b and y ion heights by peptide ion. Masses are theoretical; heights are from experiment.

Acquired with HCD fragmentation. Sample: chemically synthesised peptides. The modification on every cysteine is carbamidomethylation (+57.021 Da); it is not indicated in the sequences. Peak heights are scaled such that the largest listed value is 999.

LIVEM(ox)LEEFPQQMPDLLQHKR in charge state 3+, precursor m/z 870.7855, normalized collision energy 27
'175.12' '205' y1
'227.18' '999' b2
'303.21' '60' y2
'326.24' '229' b3
'397.75' '96' y6²⁺
'440.27' '120' y3
'455.29' '72' b4
'503.79' '325' y8²⁺
'568.33' '108' y4
'569.31' '60' y9²⁺
'602.32' '144' b5
'633.34' '60' y10²⁺
'681.42' '60' y5
'715.41' '60' b6
'745.90' '915' y12²⁺
'794.50' '169' y6
'819.43' '361' y13²⁺
'883.95' '349' y14²⁺
'948.48' '602' y15²⁺
'973.49' '72' b8
'1005.02' '445' y16²⁺
'1006.58' '867' y8
'1078.54' '337' y17²⁺
'1120.56' '169' b9
'1137.62' '144' y9
'1143.06' '638' y18²⁺
'1192.59' '746' y19²⁺
'1265.68' '144' y10
'1490.79' '277' y12

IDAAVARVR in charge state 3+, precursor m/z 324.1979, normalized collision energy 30
'175.12' '230' y1
'229.12' '50' b2
'251.17' '30' y4²⁺
'274.19' '50' y2
'300.70' '70' y5²⁺
'336.22' '150' y6²⁺
'371.74' '919' y7²⁺
'398.74' '30' b8²⁺
'429.25' '999' y8²⁺
'501.33' '80' y4
'600.39' '50' y5
'671.43' '50' y6

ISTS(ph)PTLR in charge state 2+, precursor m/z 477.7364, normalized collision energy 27
'175.12' '410' y1
'201.12' '440' b2
'377.68' '190' y6²⁺
'421.19' '170' y7²⁺
'486.30' '739' y4
'653.30' '170' y5
'754.35' '290' y6
'841.38' '999' y7

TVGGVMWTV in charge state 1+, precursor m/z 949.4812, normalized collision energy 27
'201.12' '157' b2
'219.13' '143' y2
'258.14' '57' b3
'315.17' '214' b4
'405.21' '342' y3
'414.23' '742' b5
'536.25' '400' y4
'545.28' '671' b6
'731.35' '999' b7
'749.37' '271' y7
'832.40' '471' b8